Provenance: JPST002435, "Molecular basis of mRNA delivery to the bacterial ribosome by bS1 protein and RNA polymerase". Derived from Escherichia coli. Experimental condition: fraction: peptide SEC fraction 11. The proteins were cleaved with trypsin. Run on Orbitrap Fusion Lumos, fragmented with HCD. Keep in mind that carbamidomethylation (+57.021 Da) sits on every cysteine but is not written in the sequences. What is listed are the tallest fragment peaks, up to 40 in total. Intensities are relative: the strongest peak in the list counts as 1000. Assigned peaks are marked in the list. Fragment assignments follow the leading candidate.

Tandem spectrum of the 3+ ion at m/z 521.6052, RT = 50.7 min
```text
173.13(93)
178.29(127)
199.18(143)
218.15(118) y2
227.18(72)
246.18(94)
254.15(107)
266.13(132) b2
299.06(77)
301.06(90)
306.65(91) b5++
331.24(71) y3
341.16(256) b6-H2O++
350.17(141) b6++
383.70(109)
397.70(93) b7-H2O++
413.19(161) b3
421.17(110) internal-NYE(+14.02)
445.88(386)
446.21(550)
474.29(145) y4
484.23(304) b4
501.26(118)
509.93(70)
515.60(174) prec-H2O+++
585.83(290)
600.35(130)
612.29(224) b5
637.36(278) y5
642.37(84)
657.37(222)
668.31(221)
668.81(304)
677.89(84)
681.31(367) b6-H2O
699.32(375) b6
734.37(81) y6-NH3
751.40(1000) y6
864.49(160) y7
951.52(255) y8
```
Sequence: HQFAQSLNYE(+14.02)IAK (confidence 90%)
Elemental formula: C71H107N19O21 | Backbone bonds with an ion: 10 of 12 | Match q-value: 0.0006 | Organism: Escherichia coli | Neutral mass: 1561.794 Da | Residues whose order the peaks leave open: H1-Q2, A12-K13